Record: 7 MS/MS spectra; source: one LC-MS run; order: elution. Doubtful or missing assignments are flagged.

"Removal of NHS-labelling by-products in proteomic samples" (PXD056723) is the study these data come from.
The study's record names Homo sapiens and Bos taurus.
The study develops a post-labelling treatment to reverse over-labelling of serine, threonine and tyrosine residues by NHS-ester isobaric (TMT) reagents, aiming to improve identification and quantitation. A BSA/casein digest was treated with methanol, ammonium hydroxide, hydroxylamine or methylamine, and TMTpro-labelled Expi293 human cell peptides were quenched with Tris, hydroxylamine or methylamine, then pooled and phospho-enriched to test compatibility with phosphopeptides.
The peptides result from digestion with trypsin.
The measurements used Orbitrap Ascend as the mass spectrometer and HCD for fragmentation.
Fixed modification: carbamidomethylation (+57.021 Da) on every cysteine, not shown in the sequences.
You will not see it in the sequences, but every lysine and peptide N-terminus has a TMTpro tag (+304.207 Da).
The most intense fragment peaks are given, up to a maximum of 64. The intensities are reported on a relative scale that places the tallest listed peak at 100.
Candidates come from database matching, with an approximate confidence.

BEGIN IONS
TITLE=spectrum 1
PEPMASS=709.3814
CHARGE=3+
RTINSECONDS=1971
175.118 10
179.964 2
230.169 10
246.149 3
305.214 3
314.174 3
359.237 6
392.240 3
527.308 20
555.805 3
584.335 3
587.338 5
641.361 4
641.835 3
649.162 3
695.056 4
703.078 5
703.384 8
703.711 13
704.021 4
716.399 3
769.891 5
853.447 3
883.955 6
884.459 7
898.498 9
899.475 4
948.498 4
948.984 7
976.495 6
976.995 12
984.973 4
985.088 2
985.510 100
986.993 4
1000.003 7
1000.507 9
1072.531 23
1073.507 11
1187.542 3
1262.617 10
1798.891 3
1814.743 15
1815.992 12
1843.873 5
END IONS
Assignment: none found

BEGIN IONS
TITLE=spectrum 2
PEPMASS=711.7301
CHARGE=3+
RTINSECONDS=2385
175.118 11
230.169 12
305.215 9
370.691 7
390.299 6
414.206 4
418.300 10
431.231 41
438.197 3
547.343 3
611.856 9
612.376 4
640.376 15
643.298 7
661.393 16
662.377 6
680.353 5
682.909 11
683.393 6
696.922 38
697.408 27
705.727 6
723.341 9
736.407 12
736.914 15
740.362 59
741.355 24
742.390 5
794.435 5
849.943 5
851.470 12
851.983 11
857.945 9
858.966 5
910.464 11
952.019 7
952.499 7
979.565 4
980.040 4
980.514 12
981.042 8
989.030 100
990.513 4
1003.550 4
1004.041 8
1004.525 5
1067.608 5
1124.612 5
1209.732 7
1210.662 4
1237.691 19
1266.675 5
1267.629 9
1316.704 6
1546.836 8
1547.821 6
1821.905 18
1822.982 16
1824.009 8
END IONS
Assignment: LCHVPRGVGLHGELER
Probability: 0.45
Ion assignments:
y1+: 175.118
y6+: 740.362
y6++: 370.691
y8+: 910.464
b1+: 418.300
b6+: 1067.608
b7+: 1124.612
b10++: 697.408
b12++: 794.435
b13++: 858.966
b15++: 980.040
y6-NH3+: 723.341
y15-NH3++: 849.943
a1+: 390.299
parent-H2O+++: 705.727
cleaved tag: 305.215

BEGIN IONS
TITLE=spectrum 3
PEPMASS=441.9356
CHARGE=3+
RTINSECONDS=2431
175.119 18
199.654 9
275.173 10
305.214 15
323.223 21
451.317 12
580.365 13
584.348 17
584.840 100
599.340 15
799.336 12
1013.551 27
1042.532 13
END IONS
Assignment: unidentified

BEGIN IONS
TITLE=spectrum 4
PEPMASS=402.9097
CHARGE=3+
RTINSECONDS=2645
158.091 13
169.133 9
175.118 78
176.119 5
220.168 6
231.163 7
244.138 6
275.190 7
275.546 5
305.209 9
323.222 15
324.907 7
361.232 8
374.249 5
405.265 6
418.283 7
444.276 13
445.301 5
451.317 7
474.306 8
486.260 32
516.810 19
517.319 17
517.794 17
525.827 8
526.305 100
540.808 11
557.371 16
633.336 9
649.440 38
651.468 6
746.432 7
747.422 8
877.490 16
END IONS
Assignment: RLFPVDR
Probability: 0.60
Ion assignments:
y1+: 175.118
y4+: 486.260
y5+: 633.336
y6+: 746.432
b1++: 231.163
b3++: 361.232
b6++: 516.810
y1-NH3+: 158.091
b2-NH3+: 557.371

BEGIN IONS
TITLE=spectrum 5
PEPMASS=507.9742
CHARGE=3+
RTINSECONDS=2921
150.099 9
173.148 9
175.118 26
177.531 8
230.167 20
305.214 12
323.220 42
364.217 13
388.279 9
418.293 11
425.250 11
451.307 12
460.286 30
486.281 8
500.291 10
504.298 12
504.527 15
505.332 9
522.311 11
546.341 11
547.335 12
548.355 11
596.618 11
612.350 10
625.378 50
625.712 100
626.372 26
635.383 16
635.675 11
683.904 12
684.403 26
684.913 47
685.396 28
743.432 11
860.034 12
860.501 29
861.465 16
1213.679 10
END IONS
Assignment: not identified

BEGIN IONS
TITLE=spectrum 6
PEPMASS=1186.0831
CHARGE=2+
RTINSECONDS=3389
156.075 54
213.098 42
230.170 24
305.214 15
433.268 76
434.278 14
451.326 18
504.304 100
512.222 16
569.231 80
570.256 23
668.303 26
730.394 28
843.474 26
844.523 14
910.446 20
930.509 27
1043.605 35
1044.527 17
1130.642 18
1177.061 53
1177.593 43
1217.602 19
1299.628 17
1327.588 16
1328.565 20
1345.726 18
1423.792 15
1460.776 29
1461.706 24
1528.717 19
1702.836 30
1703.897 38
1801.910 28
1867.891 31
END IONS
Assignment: no confident match

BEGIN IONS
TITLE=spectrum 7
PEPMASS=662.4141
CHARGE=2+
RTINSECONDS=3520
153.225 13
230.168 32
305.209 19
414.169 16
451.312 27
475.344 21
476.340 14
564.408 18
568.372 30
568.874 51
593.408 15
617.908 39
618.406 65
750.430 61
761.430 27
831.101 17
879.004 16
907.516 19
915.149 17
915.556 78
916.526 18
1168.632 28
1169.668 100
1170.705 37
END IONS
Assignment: unknown